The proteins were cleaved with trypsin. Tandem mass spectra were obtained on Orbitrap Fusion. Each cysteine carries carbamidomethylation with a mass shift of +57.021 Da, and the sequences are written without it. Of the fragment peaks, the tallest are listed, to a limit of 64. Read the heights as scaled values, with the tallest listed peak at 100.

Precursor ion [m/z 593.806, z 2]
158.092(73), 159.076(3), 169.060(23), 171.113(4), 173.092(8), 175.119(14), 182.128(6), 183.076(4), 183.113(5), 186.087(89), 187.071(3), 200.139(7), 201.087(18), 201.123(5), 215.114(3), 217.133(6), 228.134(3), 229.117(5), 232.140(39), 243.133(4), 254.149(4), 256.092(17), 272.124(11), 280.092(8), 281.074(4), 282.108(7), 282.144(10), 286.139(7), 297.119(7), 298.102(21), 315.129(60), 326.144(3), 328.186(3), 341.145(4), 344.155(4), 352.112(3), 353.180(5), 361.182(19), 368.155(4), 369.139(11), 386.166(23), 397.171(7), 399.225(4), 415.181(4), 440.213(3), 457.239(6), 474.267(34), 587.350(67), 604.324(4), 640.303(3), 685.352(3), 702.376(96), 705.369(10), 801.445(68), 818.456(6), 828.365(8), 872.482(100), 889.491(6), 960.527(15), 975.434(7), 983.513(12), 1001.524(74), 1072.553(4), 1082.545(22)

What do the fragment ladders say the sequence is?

The uncharged mass of the precursor at m/z 593.806 (2+) is 1185.597 Da.

The y ions, taken from the C-terminus, build up from water plus a proton (19.018):
y1 175.119: +156.101 = R
y2 232.140: +57.021 = G
y3 361.182: +129.042 = E
y4 474.267: +113.085 = L/I
y5 587.350: +113.083 = L/I
y6 702.376: +115.026 = D
y7 801.445: +99.069 = V
y8 872.482: +71.037 = A
y9 1001.524: +129.042 = E
y10 1072.553: +71.029 = A
Going from the last y ion to the whole peptide (MH+): 114.05 = N

With a proton (1.007) as the starting point, the b ladder from the N-terminus reads:
b2 186.087: +185.080 = tentatively A + N, or G + Q, order unknown
b3 315.129: +129.042 = E
b4 386.166: +71.037 = A

NAEAVDILEGR, calculated mass 1185.599 Da, is the peptide that was matched. The steps do not tell L from I, so the letters chosen there are not shown by the ladders.

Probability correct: 0.99
Ion assignments: a2 = 158.09 | internal EG-CO = 159.08 | b2-NH3 = 169.06 | internal AV = 171.11 | internal AE-CO = 173.09 | y1 = 175.12 | internal AE-H2O = 183.08 | b2 = 186.09 | internal EG = 187.07 | internal AE = 201.09 | internal DI-CO = 201.12 | y2-NH3 = 215.11 | internal DI = 229.12 | y2 = 232.14 | internal LE = 243.13 | internal AEA = 272.12 | internal AVD = 286.14 | b3-H2O = 297.12 | b3-NH3 = 298.10 | b3 = 315.13 | internal VDI = 328.19 | y3-NH3 = 344.16 | y3 = 361.18 | b4-H2O = 368.16 | b4-NH3 = 369.14 | b4 = 386.17 | internal AVDI = 399.23 | internal EAVD = 415.18 | y4-NH3 = 457.24 | y4 = 474.27 | y5 = 587.35 | y6-NH3 = 685.35 | y6 = 702.38 | y7 = 801.45 | y8 = 872.48 | y9-H2O = 983.51 | y9 = 1001.52 | y10 = 1072.55